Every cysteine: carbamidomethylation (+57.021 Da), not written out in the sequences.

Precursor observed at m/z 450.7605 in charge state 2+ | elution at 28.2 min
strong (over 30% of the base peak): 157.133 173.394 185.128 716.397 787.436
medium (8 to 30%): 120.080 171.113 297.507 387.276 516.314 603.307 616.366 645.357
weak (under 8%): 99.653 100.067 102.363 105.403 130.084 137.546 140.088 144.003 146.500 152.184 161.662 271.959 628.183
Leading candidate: LAAEEVRI - 0.99
Formula: C39H69N11O13
Theoretical neutral mass: 899.5076 Da
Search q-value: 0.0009
Protein match: Heme exporter protein C (ccmC, A0A0D8FSX3)
Neutral mass: 899.506 Da
Order taken from the database: V6-I8
Peaks accounted for: a2 (157.13), b2 (185.13), y3 (387.28), y4 (516.31), y5 (645.36), y6 (716.40), y7 (787.44)

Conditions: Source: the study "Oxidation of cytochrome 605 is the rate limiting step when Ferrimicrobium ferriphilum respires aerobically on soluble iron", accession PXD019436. Derived from Ferrimicrobium acidiphilum DSM 19497. Sample conditions: run type: fraction series; strain: DSM 19497; material: cells; fraction: basic reverse phase fraction 05. Digestion: trypsin. Mass spectrometer: Orbitrap Fusion. Fragmentation method: HCD.